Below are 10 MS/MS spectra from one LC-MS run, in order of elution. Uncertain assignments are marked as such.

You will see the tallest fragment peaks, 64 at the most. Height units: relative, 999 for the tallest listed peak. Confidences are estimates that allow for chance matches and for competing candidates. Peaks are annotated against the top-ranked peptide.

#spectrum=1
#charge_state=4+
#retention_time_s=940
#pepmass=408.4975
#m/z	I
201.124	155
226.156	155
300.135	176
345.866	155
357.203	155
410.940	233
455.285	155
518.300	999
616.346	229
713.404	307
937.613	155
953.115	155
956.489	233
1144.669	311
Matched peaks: 616.346 is y5, 713.404 is y6, 357.203 is y6(2+), 518.300 is y9(2+), 345.866 is y9(3+), 201.124 is b2, 1144.669 is b11, 226.156 is int KP
Leading candidate: LSAKPVPPKPESKPR
How sure: 90%
Competing matches: nothing close

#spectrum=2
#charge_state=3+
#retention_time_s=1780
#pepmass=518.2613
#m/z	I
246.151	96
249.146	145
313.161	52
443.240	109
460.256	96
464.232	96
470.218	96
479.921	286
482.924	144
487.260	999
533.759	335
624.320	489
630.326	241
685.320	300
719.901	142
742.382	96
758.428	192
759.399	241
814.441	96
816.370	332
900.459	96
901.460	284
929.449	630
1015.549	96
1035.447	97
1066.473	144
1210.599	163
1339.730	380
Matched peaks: 487.260 is y4, 624.320 is y5, 685.320 is b6, 816.370 is b7, 929.449 is b8, 533.759 is b9(2+), 901.460 is a8
Leading candidate: DDRIQGMLHPNTR
How sure: 90%
Competing matches: nothing close

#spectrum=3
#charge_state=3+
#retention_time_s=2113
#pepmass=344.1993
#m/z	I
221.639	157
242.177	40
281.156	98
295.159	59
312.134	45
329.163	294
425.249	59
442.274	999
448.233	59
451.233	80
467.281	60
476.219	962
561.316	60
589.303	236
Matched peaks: 221.639 is y4(2+), 295.159 is y5(2+), 442.274 is b5, 589.303 is b6, 425.249 is y4-NH3
Leading candidate: ALGLSM[Oxidation]GPLR
How sure: 45%
Competing matches: RGDFIPGLR (25%); none of these (30%)

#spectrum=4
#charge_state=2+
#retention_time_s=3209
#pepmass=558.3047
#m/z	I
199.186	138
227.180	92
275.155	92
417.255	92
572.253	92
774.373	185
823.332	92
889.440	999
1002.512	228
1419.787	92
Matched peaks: 417.255 is y3, 889.440 is y7, 1002.512 is y8, 227.180 is b2
Leading candidate: LLQC[Carbamidomethyl]SPKNR
How sure: 90%
Competing matches: nothing close

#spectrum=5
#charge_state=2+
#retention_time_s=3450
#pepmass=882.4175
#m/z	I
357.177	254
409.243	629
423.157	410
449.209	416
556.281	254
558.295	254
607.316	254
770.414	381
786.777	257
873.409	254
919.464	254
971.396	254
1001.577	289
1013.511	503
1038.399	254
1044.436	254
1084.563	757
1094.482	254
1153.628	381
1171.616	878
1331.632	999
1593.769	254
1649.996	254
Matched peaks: 409.243 is y3, 1013.511 is y8, 1084.563 is y9, 1171.616 is y10, 1331.632 is y11, 873.409 is p-H2O(2+)
Leading candidate: AVFDC[Carbamidomethyl]SAENTLFYVK
How sure: 90%
Competing matches: nothing close

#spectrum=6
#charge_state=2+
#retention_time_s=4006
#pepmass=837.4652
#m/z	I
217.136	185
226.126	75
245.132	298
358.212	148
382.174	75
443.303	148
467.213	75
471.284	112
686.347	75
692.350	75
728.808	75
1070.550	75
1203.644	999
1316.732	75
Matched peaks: 358.212 is y4, 471.284 is y5, 1203.644 is b9, 1316.732 is b10
Leading candidate: DFWSIRLRELGPGK
How sure: 45%
Competing matches: PFLLPVESVYSIPGR (20%); none of these (35%)

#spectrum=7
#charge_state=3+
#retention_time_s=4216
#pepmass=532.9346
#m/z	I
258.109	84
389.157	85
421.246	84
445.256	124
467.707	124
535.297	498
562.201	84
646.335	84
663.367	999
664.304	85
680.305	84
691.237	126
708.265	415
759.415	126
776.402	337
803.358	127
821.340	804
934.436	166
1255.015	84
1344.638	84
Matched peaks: 535.297 is y4, 663.367 is y5, 708.265 is b6, 821.340 is b7, 934.436 is b8, 646.335 is y5-NH3, 759.415 is y6-NH3, 562.201 is b5-NH3, 691.237 is b6-NH3, 258.109 is int QE
Leading candidate: FGDMQEIIQNFVR
How sure: 90%
Competing matches: nothing close

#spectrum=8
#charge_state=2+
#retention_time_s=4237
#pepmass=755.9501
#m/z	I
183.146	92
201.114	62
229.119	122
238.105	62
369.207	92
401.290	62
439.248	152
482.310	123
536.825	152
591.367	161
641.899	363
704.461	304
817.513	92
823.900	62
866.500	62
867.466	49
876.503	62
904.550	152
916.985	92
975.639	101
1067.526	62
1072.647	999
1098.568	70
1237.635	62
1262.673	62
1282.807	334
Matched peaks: 591.367 is y5, 904.550 is y8, 1072.647 is y10, 536.825 is y10(2+), 1282.807 is y12, 641.899 is y12(2+), 229.119 is b2, 439.248 is b4
Leading candidate: VEPLPASIILFVGR
How sure: 90%
Competing matches: nothing close

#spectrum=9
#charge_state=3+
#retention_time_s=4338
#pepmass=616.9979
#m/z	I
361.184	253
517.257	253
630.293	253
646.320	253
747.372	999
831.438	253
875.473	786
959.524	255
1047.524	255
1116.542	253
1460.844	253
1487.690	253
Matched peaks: 747.372 is b7, 875.473 is b8, 831.438 is y15-NH3(2+)
Leading candidate: LGSFNLDKVSNSAEVIR
How sure: 60%
Competing matches: none of these (40%)

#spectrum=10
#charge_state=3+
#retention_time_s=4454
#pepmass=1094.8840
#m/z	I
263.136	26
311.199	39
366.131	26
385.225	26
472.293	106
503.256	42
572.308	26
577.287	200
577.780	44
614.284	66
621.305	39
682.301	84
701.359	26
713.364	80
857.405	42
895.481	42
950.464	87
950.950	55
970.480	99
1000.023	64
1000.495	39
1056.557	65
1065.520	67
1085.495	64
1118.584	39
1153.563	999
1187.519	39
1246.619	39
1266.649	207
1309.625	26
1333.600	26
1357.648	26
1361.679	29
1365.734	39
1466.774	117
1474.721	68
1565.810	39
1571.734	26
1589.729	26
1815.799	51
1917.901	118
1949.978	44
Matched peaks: 472.293 is y4, 1153.563 is y10, 577.287 is y10(2+), 1266.649 is y11, 1365.734 is y12, 1466.774 is y13, 1565.810 is y14, 614.284 is b5, 713.364 is b6, 857.405 is b8, 970.480 is b9, 1474.721 is b13, 1589.729 is b14, 1917.901 is b17, 1065.520 is b19(2+), 1571.734 is b14-H2O, 950.464 is b17-H2O(2+), 950.950 is b17-NH3(2+), 1000.495 is b18-NH3(2+), 1246.619 is b23-H2O(2+)
Leading candidate: DRNDLVSGIDEFLDQVTVLPPGEWDPSIR
How sure: 90%
Competing matches: nothing close

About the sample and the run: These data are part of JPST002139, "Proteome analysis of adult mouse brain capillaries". The sample material stems from Mus musculus. Sample details: time: adult. The digestion used trypsin. The measurements were made on TripleTOF 5600.